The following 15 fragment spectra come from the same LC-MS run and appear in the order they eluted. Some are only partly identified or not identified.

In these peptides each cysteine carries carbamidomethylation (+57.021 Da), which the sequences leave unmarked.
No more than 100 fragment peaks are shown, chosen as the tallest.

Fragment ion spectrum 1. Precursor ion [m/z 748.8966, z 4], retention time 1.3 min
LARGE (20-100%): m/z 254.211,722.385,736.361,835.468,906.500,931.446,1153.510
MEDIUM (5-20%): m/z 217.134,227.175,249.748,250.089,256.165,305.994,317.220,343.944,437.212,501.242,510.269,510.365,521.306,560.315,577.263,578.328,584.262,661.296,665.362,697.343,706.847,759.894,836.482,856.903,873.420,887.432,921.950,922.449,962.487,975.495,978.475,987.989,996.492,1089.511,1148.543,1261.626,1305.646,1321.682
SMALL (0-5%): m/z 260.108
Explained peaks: 317.22 -> y3+ +LGK | 521.31 -> y5+ +GF | 578.33 -> y6+ +G | 665.36 -> y7+ +S | 722.39 -> y8+ +G | 835.47 -> y9+ +I | 906.50 -> y10+ +A | 560.32 -> b5+ | 887.43 -> b15++ | 1261.63 -> b11-NH3+ | 921.95 -> b16-H2O++ | 922.45 -> b16-NH3++ | 978.48 -> b17-H2O++
Ranking:
* IADFLSEKPNYHVMQSIIAIGSGGFLGK (high, 90%)

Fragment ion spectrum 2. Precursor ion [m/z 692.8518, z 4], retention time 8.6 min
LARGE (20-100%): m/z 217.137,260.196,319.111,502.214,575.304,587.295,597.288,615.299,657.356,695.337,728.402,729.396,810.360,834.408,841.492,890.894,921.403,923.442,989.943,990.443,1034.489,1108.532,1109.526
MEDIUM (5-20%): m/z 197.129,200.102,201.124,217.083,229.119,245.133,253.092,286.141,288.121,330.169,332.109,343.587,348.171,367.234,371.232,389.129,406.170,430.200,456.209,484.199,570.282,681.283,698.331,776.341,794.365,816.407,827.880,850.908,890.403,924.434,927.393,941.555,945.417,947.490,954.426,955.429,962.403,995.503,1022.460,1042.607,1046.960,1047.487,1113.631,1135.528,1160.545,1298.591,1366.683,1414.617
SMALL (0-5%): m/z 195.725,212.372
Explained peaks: 695.34 -> y6+ | 348.17 -> y6++ | 810.36 -> y7+ +D | 923.44 -> y8+ +L | 1108.53 -> y10+ +NA | 245.13 -> b2+ +ML | 834.41 -> b8+ | 947.49 -> b9+ +I | 816.41 -> b8-H2O+ | 217.14 -> a2+ | 1109.53 -> y10+ M+1
Ranking:
* MLSSLSSQIAQISNSLNALDPNSYSK (high, 90%)

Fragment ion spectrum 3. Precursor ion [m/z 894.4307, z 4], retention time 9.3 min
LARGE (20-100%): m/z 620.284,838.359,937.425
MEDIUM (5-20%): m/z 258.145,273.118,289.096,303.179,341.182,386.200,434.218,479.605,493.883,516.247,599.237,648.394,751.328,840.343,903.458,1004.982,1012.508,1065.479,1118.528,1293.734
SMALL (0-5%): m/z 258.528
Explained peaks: 303.18 -> y2+ +QR | 434.22 -> y3+ +M | 620.28 -> y5+ +GE | 751.33 -> y6+ +M | 838.36 -> y7+ +S | 937.43 -> y8+ +V | 1065.48 -> y9+ +Q | 273.12 -> b3+ +QSG | 386.20 -> b4+ +L | 1004.98 -> b18++ | 516.25 -> b5-NH3+ | 258.15 -> int(SGL) | 289.10 -> int(CQ)
Ranking:
* QSGLFIQSEVDEHPALAWLLNCQVSMGEMQR with an M+1 precursor (moderate, 75%)
* QSGLFIQSEVDEHPALAWLLDCQVSMGEMQR (very low, 10%)
* QSGLFIQSEVNEHPALAWLLDCQVSMGEMQR with an M+1 precursor (very low, 5%)
More than one peptide fits the precursor and some of the fragments.

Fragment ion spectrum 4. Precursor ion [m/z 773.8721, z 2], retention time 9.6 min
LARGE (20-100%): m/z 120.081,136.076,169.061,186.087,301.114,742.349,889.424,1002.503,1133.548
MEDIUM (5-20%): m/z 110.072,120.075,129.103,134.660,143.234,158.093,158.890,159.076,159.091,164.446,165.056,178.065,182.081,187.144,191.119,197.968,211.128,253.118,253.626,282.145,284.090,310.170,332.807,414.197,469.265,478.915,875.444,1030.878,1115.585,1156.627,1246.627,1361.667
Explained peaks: 742.35 -> y6+ | 889.42 -> y7+ +F | 1002.50 -> y8+ +L | 1133.55 -> y9+ +M | 1246.63 -> y10+ +I | 1361.67 -> y11+ +D | 186.09 -> b2+ +NA | 301.11 -> b3+ +D | 414.20 -> b4+ +I | 169.06 -> b2-NH3+ | 284.09 -> b3-NH3+ | 158.09 -> a2+ | 159.08 -> int(SA) | 120.08 -> imm. F
Ranking:
* NADIMLFSAFFRD (very high, 99%)

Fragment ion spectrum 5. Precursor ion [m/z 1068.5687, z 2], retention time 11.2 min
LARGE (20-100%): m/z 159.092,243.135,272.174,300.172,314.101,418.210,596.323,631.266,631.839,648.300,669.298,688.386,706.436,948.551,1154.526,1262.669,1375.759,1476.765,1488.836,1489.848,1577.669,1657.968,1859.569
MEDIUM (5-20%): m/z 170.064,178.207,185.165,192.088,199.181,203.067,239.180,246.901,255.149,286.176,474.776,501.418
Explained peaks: 648.30 -> y5+ | 706.44 -> b6+ | 948.55 -> b8+ +LE | 596.32 -> b10++ +NE | 1262.67 -> b11+ +A | 631.84 -> b11++ | 1375.76 -> b12+ +L | 688.39 -> b12++ | 1488.84 -> b13+ +L | 203.07 -> y2-NH3+ | 631.27 -> y5-NH3+ | 199.18 -> a2+ | 243.14 -> int(LE) | 272.17 -> int(LW-CO) | 300.17 -> int(LW) | 159.09 -> imm. W | 1489.85 -> b13+ M+1
Ranking:
* LLHTQILENEALLWIENS (high, 90%)

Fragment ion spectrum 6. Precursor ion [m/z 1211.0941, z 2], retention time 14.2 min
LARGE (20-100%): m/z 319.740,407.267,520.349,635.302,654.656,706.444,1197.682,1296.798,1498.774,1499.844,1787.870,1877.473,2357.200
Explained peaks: 407.27 -> y3+ +FLK | 520.35 -> y4+ +L | 1197.68 -> y9+ | 1498.77 -> y12+ +SDV | 635.30 -> b6+
Ranking:
* GVIDSYCQSDVLNTYWLFLK (high, 90%)

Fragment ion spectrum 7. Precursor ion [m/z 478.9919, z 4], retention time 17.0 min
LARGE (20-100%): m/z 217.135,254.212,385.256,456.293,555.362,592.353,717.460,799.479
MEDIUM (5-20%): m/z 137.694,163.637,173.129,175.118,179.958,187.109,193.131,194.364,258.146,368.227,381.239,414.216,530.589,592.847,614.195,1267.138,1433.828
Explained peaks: 175.12 -> y1+ +R | 385.26 -> y3+ +PL | 193.13 -> y3++ | 456.29 -> y4+ +A | 555.36 -> y5+ +V | 799.48 -> y7+ +PF | 368.23 -> y3-NH3+ | 187.11 -> int(SV) | 258.15 -> int(SVA)
Ranking:
* NMGEFFSVAMPFVAPLR (high, 90%)

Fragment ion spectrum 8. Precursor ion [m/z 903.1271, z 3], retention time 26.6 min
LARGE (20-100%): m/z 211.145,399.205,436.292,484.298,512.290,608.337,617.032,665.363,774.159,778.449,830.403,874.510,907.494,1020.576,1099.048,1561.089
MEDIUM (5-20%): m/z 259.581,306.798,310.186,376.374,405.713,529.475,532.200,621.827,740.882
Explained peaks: 608.34 -> y5+ | 665.36 -> y6+ +G | 778.45 -> y7+ +L | 907.49 -> y8+ +E | 1020.58 -> y9+ +L | 399.21 -> b4+ | 512.29 -> b5+ +I | 484.30 -> a5+ | 211.15 -> int(PL)
Ranking:
* GMPLIPGVSSSSEVM[Oxidation]QALELGYNALK (high, 90%)

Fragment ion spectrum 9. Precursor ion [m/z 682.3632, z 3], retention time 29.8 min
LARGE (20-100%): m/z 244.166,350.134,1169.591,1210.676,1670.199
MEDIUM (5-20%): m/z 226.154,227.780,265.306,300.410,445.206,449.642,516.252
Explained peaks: 244.17 -> y2+ +PK | 1210.68 -> y11+ | 350.13 -> b3+ +EGY | 226.15 -> y2-H2O+ | 445.21 -> b4-H2O+ | 516.25 -> b5-H2O+
Ranking:
* EGYLAVAMSGEIVLRPDPK (low, 60%)

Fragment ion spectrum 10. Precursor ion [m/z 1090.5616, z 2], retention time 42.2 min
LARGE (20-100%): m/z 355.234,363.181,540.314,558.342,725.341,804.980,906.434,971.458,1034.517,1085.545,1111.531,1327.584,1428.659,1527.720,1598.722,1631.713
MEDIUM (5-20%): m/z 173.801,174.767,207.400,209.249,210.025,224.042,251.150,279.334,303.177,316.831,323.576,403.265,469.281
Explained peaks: 725.34 -> y6+ | 1111.53 -> y10+ | 1327.58 -> y12+ +SE | 1428.66 -> y13+ +T | 1527.72 -> y14+ +V | 355.23 -> b4+
Ranking:
* LVAAINAVTSETGVEAYTDQK (high, 90%)

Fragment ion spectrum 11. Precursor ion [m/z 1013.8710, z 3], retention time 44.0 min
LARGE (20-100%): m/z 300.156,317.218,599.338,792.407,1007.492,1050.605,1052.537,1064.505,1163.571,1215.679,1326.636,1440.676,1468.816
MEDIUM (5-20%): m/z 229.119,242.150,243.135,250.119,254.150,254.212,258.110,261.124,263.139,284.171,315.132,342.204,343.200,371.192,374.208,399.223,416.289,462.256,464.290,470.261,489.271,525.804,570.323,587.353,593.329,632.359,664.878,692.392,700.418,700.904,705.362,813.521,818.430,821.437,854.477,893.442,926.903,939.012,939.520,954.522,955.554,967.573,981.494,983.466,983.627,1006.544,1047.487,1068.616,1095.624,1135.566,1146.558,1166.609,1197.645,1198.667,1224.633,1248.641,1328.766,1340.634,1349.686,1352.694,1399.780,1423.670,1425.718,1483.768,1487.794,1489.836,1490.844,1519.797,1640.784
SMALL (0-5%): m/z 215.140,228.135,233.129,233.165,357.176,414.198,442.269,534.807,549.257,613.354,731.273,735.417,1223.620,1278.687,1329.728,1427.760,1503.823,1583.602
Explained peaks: 317.22 -> y3+ +GIK | 416.29 -> y4+ +V | 705.36 -> y6+ +CE | 893.44 -> y8+ +TS | 1007.49 -> y9+ +N | 1064.51 -> y10+ +G | 1163.57 -> y11+ +V | 1326.64 -> y12+ +Y | 1440.68 -> y13+ +N | 1640.78 -> y15+ +SI | 261.12 -> b2+ +YP | 374.21 -> b3+ +I | 570.32 -> b5+ +PV | 854.48 -> b8+ +GNL | 967.57 -> b9+ +L | 1068.62 -> b10+ +T | 1215.68 -> b11+ +F | 1328.77 -> b12+ +L | 1399.78 -> b13+ +A | 1047.49 -> y10-NH3+ | 1146.56 -> y11-NH3+ | 1423.67 -> y13-NH3+ | 1050.61 -> b10-H2O+ | 1198.67 -> b11-NH3+ | 1468.82 -> b14-H2O+ | 233.13 -> a2+ | 215.14 -> int(LT) | 228.14 -> int(NL) | 229.12 -> int(EV) | 254.15 -> int(PVG) | 263.14 -> int(YV) | 399.22 -> int(EVGI) | 442.27 -> int(NLLT) | 464.29 -> int(PIPVG)
Ranking:
* YPIPVGNLLTFLASINYVGNTSCEVGIK (very high, 99%)

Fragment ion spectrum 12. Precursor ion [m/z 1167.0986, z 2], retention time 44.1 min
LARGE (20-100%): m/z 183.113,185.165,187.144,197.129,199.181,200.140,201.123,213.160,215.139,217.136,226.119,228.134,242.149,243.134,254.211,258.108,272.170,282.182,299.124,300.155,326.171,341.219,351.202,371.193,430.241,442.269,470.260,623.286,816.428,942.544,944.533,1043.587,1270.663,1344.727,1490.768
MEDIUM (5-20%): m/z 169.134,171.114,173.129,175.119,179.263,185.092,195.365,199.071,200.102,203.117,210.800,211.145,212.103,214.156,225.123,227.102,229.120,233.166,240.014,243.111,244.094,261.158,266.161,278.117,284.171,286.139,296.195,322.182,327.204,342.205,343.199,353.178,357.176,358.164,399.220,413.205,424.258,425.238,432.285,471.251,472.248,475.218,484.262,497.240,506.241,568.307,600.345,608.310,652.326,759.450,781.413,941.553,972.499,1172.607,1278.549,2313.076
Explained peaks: 432.29 -> y4+ | 759.45 -> y7+ +LVD | 944.53 -> y9+ +AN | 1043.59 -> y10+ +V | 1490.77 -> y14+ | 243.13 -> b2+ +IE | 225.12 -> b2-H2O+ | 326.17 -> b3-H2O+ | 568.31 -> b5-H2O+ | 215.14 -> a2+
Ranking:
* IETIEQEFGQDVANLVDALTK (high, 90%)

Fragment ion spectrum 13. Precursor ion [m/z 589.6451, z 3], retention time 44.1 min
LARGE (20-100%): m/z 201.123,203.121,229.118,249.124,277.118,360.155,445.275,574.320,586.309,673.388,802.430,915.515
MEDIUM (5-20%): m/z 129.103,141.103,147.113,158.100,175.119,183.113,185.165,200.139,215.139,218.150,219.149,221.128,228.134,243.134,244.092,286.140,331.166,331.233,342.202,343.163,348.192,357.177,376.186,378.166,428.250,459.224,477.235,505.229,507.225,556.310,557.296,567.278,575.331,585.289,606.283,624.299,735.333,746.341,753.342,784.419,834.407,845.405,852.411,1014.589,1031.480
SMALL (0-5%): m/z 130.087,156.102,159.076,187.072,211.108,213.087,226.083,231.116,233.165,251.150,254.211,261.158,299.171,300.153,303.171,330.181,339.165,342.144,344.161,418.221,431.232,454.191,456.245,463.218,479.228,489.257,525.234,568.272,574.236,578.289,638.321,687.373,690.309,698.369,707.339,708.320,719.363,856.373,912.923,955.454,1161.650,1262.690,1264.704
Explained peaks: 147.11 -> y1+ +K | 218.15 -> y2+ +A | 331.23 -> y3+ +L | 445.28 -> y4+ +N | 574.32 -> y5+ +E | 673.39 -> y6+ +V | 802.43 -> y7+ +E | 915.52 -> y8+ +I | 1014.59 -> y9+ +V | 1161.65 -> y10+ +F | 1262.69 -> y11+ +T | 229.12 -> b2+ +DL | 376.19 -> b3+ +F | 505.23 -> b4+ +E | 606.28 -> b5+ +T | 753.34 -> b6+ +F | 852.41 -> b7+ +V | 129.10 -> y1-H2O+ | 130.09 -> y1-NH3+ | 200.14 -> y2-H2O+ | 428.25 -> y4-NH3+ | 556.31 -> y5-H2O+ | 557.30 -> y5-NH3+ | 784.42 -> y7-H2O+ | 687.37 -> y12-H2O++ | 211.11 -> b2-H2O+ | 735.33 -> b6-H2O+ | 834.41 -> b7-H2O+ | 201.12 -> a2+ | 348.19 -> a3+ | 477.24 -> a4+ | 215.14 -> int(IE-CO) | 221.13 -> int(TF-CO) | 226.08 -> int(EN-H2O) | 228.13 -> int(NL) | 233.17 -> int(LF-CO) | 243.13 -> int(IE) | 244.09 -> int(EN) | 249.12 -> int(TF) | 261.16 -> int(LF) | 277.12 -> int(FE) | 299.17 -> int(NLA) | 339.17 -> int(ENL-H2O) | 342.20 -> int(VIE) | 343.16 -> int(VEN) | 357.18 -> int(ENL) | 360.16 -> int(FET-H2O) | 378.17 -> int(FET) | 456.25 -> int(VENL) | 525.23 -> int(FETF)
Ranking:
* DLFETFVIEVENLAK (very high, 99%)

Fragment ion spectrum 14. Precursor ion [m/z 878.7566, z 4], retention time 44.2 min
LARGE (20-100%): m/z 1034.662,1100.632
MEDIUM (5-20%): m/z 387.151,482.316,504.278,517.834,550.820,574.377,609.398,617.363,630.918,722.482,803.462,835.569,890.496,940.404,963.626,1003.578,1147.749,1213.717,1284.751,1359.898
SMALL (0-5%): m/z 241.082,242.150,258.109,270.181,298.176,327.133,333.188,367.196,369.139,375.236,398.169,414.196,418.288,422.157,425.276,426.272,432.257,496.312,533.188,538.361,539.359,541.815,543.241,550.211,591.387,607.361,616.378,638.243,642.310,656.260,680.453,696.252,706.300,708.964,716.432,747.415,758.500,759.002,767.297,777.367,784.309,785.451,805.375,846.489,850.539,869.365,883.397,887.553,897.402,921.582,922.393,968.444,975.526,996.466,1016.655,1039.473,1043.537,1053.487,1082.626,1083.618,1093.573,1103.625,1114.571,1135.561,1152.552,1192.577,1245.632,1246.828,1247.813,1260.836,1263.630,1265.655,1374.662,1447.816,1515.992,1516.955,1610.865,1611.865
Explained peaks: 375.24 -> y3+ +TVR | 504.28 -> y4+ +E | 617.36 -> y5+ +L | 716.43 -> y6+ +V | 803.46 -> y7+ +S | 890.50 -> y8+ +S | 1003.58 -> y9+ +L | 1100.63 -> y10+ +P | 550.82 -> y10++ | 1213.72 -> y11+ +I | 607.36 -> y11++ | 1284.75 -> y12+ +A | 1447.82 -> y13+ +Y | 425.28 -> b4+ | 538.36 -> b5+ +L | 609.40 -> b6+ +A | 722.48 -> b7+ +I | 835.57 -> b8+ +I | 963.63 -> b9+ +Q | 1034.66 -> b10+ +A | 1147.75 -> b11+ +L | 1260.84 -> b12+ +L | 1359.90 -> b13+ +V | 1515.99 -> b15+ +GV | 785.45 -> y7-H2O+ | 1082.63 -> y10-H2O+ | 541.82 -> y10-H2O++ | 591.39 -> b6-H2O+ | 1016.66 -> b10-H2O+ | 242.15 -> int(IQ) | 258.11 -> int(QE) | 270.18 -> int(LVG) | 298.18 -> int(PLS) | 327.13 -> int(YY) | 369.14 -> int(QEE-H2O) | 387.15 -> int(QEE) | 398.17 -> int(YYA) | 414.20 -> int(GVQE) | 422.16 -> int(EEY) | 426.27 -> int(AIIQ) | 496.31 -> int(PLTLA)
Ranking:
* IPLTLAIIQALLVGVQEEYYAIPLSSVLETVR (very high, 98%)

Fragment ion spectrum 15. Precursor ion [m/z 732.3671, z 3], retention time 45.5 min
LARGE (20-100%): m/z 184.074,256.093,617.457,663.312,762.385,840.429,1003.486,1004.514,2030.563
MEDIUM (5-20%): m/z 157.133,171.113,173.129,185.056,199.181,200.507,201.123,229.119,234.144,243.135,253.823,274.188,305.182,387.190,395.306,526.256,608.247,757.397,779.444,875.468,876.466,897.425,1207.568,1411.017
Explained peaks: 234.14 -> y2+ +SK | 305.18 -> y3+ +A | 840.43 -> y8+ | 1003.49 -> y9+ +Y | 1207.57 -> y11+ +GF | 387.19 -> b4+ | 185.06 -> b2-H2O+ | 256.09 -> b3-H2O+
Ranking:
* DSALIGQFGVGFYSAFMVASK (high, 90%)

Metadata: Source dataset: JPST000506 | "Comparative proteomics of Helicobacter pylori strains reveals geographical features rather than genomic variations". The sample: organism: Helicobacter pylori. The proteins were cleaved with trypsin.